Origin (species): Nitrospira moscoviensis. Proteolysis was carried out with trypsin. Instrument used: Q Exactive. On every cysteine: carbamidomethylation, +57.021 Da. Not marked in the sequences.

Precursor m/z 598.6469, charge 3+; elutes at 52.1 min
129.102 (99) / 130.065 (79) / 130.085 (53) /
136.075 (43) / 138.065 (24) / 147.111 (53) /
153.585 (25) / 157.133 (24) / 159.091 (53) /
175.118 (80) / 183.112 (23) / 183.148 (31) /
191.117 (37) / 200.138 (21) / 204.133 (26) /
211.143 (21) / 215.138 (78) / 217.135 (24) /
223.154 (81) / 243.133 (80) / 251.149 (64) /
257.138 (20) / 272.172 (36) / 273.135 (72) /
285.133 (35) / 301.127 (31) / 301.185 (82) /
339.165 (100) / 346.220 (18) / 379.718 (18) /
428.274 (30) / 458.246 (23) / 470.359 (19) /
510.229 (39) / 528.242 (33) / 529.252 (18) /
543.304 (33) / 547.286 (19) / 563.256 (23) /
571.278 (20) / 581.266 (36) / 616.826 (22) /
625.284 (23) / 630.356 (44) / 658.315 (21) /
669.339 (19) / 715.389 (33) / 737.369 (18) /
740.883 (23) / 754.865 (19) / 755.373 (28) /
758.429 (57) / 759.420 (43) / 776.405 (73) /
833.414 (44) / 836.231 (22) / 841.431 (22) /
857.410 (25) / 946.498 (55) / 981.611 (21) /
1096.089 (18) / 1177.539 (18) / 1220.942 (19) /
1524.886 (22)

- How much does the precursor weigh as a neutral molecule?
  1792.919 Da, which is the difference m/z − 1.00728 multiplied by 3.

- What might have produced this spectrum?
  IEAFTNILHPDDRPR (99%)

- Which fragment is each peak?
  y(1) 175.12, a(2) 215.14, b(2) 243.13, y(2) 272.17, y(3) 428.27, y(4) 543.30, int. PDDRP 581.27, y(10)²⁺ 616.83, y(5) 658.32, y(6)-H2O 737.37, y(12)²⁺ 740.88, y(6) 755.37, y(13)²⁺ 776.41

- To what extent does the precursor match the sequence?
  The m/z should be 598.6480 in theory, so the error is -1.8 ppm.

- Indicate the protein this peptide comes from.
  histidine kinase (NITMOv2_3271, A0A0K2GFN3), residues 191 to 205.

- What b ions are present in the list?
  b2.

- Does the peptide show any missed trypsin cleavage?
  No.